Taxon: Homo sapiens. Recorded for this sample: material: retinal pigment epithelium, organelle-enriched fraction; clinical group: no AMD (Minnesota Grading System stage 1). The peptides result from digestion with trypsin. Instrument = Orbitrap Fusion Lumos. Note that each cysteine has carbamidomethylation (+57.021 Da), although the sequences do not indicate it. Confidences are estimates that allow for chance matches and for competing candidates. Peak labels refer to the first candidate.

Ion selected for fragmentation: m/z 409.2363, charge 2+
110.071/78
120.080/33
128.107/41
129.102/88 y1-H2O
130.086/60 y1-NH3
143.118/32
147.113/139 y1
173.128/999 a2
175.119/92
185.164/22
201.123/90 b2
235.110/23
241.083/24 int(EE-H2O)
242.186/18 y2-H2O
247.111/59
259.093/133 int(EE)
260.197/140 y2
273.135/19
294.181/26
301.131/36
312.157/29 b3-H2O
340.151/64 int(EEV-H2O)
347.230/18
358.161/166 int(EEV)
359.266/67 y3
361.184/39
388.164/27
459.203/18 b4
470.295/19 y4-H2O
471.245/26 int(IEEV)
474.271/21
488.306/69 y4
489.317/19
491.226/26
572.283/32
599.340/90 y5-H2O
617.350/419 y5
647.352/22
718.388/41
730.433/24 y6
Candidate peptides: {"SIEEVIK": "confident, 98%"}
Measured neutral mass: 816.458 Da; Order not shown by the fragments: none